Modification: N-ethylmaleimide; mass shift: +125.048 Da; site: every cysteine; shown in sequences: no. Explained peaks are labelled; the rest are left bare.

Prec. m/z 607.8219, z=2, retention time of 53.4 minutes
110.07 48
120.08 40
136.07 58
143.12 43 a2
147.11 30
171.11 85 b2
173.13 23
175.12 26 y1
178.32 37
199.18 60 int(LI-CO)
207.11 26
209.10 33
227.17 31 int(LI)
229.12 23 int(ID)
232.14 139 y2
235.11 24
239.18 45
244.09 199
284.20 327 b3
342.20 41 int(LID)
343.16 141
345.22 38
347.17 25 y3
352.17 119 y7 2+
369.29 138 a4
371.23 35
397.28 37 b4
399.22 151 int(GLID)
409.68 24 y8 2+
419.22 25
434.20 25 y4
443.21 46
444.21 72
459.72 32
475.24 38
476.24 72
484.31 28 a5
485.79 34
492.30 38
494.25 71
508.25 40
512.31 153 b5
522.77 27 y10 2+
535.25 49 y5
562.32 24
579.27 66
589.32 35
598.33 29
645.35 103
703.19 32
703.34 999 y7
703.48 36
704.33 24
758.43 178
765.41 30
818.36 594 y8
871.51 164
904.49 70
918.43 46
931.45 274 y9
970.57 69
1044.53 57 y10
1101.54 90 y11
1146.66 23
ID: IGLIDPATSDGR
Match probability: 99%
Other possibilities: n/a
PTMs: none; Formula: C51H87N15O19; Theoretical neutral mass: 1213.6303 Da; Precursor error: -0.8 ppm; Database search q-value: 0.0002; Observed mass: 1213.629 Da

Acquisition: Species listed for the study: Yarrowia lipolytica and Rhodotorula toruloides. Recorded for this sample: strain: IFO0880; material: cells; method: label-free data-dependent acquisition, Orbitrap Fusion Lumos. Enzyme used for proteolysis: trypsin. Fragmentation | HCD.